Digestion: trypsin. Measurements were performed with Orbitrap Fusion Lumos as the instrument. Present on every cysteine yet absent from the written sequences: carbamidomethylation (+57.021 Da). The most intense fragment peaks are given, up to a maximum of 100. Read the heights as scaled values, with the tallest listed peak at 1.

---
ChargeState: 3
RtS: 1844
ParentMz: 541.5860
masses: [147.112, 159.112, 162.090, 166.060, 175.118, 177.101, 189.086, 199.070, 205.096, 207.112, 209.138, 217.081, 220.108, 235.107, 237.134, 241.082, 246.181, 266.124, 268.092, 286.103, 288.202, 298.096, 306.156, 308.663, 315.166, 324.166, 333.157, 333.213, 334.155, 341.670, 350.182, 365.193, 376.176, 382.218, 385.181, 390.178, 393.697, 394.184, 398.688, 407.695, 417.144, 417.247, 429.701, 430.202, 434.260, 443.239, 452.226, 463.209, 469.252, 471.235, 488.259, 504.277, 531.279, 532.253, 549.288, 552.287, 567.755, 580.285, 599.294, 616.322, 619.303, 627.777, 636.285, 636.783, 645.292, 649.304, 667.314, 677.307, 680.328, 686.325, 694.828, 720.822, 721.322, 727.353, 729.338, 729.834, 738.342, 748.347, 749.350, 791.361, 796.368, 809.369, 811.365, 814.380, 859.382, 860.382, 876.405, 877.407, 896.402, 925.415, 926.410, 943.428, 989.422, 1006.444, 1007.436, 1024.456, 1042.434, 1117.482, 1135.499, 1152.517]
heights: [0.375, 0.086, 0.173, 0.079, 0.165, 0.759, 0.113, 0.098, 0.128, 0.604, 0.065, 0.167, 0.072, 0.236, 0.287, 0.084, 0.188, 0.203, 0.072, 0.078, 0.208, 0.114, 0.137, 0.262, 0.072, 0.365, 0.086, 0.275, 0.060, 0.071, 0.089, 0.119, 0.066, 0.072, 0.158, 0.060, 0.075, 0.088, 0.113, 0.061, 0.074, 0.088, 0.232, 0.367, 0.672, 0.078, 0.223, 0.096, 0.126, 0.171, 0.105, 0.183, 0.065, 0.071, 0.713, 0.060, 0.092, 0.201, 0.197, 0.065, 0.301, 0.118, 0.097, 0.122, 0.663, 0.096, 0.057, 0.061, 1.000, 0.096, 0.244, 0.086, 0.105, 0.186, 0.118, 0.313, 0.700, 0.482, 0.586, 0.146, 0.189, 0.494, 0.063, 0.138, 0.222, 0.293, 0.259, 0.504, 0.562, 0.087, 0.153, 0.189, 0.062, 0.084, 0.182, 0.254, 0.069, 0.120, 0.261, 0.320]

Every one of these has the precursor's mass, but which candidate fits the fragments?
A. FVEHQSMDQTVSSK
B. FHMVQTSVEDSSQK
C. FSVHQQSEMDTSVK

Choose C, FSVHQQSEMDTSVK.

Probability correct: 99%
Fragment matches:
- y1, 147.112
- internal TS, 189.086
- internal SE-H2O, 199.070
- a2, 207.112
- internal VH-CO, 209.138
- internal SE, 217.081
- b2, 235.107
- internal VH, 237.134
- y2, 246.181
- internal HQ, 266.124
- internal SVH-H2O, 306.156
- internal SVH, 324.166
- y3, 333.213
- internal VHQ, 365.193
- internal HQQ, 394.184
- b7-H2O^2+, 398.688
- b7^2+, 407.695
- y4, 434.260
- a4, 443.239
- internal SVHQ, 452.226
- b8-H2O^2+, 463.209
- b4, 471.235
- y5-H2O, 531.279
- y5, 549.288
- y10-H2O^2+, 567.755
- b5, 599.294
- y11-H2O^2+, 636.285
- y11-NH3^2+, 636.783
- y11^2+, 645.292
- y6, 680.328
- y12^2+, 694.828
- b6, 727.353
- y13-H2O^2+, 729.338
- y13^2+, 738.342
- y7-H2O, 791.361
- b7-H2O, 796.368
- y7, 809.369
- b7, 814.380
- y8, 896.402
- b8-H2O, 925.415
- b8, 943.428
- y9-H2O, 1006.444
- y9-NH3, 1007.436
- y9, 1024.456
- y10-NH3, 1135.499
- y10, 1152.517